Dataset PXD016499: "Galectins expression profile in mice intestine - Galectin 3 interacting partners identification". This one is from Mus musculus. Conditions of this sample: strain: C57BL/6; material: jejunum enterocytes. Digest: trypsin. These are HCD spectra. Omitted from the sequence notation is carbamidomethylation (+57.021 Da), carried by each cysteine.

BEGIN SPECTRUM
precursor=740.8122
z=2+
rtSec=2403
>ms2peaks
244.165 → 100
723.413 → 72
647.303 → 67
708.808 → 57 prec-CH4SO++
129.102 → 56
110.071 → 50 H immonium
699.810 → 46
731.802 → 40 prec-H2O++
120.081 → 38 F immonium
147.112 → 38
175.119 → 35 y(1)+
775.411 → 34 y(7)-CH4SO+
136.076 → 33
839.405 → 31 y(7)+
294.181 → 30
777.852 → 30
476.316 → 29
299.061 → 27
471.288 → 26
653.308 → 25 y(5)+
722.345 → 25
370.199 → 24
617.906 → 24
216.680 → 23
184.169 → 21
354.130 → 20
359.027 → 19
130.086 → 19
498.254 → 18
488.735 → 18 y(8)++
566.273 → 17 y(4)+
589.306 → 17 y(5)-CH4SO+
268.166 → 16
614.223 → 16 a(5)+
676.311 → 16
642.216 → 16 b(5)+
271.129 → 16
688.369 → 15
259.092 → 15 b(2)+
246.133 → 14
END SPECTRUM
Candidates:
  EEMDHSVSPFM[Oxidation]R | 0.99
Modifications: oxidation on M11
Formula: C61H93N17O22S2
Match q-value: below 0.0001
Protein match: Sulfotransferase 1 family member D1 (Sult1d1, Q3UZZ6)
Location: 246-257